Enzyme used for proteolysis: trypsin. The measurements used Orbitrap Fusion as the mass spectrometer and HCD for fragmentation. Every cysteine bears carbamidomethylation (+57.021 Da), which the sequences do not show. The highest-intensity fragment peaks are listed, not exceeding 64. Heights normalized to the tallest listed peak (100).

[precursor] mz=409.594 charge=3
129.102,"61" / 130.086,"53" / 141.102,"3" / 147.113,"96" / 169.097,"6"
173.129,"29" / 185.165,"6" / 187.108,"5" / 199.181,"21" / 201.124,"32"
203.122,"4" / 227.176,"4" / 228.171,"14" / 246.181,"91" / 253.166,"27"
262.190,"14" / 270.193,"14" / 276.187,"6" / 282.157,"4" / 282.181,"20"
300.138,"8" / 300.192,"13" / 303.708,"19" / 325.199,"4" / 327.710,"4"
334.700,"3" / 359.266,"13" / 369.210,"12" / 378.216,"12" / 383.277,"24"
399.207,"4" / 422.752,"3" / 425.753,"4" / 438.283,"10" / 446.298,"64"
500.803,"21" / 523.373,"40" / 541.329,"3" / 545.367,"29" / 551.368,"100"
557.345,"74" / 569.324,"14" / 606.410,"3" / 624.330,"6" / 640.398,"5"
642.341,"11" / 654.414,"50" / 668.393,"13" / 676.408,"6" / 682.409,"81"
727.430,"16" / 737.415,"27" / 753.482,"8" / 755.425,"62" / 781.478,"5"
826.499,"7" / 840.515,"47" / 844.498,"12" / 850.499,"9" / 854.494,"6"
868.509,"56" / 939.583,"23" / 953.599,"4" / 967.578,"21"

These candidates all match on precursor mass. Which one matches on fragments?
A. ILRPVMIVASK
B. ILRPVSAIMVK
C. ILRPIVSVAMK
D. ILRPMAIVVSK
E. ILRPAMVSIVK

ILRPAMVSIVK, candidate E.

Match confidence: very strong, 99%
Fragment matches: 129.10 (y1-18) | 130.09 (y1-17) | 141.10 (PA-28 internal) | 147.11 (y1) | 169.10 (PA internal) | 173.13 (SI-28 internal) | 187.11 (VS internal) | 199.18 (a2) | 201.12 (SI internal) | 227.18 (b2) | 228.17 (y2-18) | 246.18 (y2) | 270.19 (LR internal) | 276.19 (b5^2) | 282.18 (VSI-18 internal) | 300.14 (PAM internal) | 300.19 (VSI internal) | 325.20 (RPA internal) | 359.27 (y3) | 383.28 (b3) | 399.21 (PAMV internal) | 422.75 (y8^2) | 425.75 (b8-18^2) | 438.28 (LRPA internal) | 446.30 (y4) | 500.80 (y9^2) | 523.37 (a5) | 545.37 (y5) | 551.37 (b5) | 557.35 (y10^2) | 654.41 (a6) | 676.41 (y6) | 682.41 (b6) | 753.48 (a7) | 781.48 (b7) | 840.52 (a8) | 844.50 (y8) | 850.50 (b8-18) | 868.51 (b8)